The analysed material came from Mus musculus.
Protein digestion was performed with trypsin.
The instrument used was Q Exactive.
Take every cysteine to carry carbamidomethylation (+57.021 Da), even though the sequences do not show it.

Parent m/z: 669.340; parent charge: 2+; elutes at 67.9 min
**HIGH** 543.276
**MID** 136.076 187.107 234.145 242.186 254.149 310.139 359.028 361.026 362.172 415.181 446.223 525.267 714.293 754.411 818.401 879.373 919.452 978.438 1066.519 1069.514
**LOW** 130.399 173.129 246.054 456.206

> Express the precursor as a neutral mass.
1336.665 Da, found by subtracting 1.00728 from the m/z and multiplying the difference by 2.

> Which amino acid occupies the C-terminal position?
It is lysine (K).

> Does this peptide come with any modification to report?
Modifications to report: none.

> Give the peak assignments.
234.15,y2
446.22,y4
543.28,y5
818.40,y7
919.45,y8
1066.52,y9
525.27,y5-H2O
254.15,b3-H2O
310.14,internal-PPD

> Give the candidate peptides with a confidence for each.
ASLFTFQPPDSK [99%]

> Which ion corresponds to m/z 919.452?
The signal at m/z 919.452 corresponds to y8, namely the last 8 residues (TFQPPDSK), charge 1+.

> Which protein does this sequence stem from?
Synaptopodin-2 (Synpo2, Q91YE8), residues 967 to 978.

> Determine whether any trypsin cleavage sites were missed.
There are none.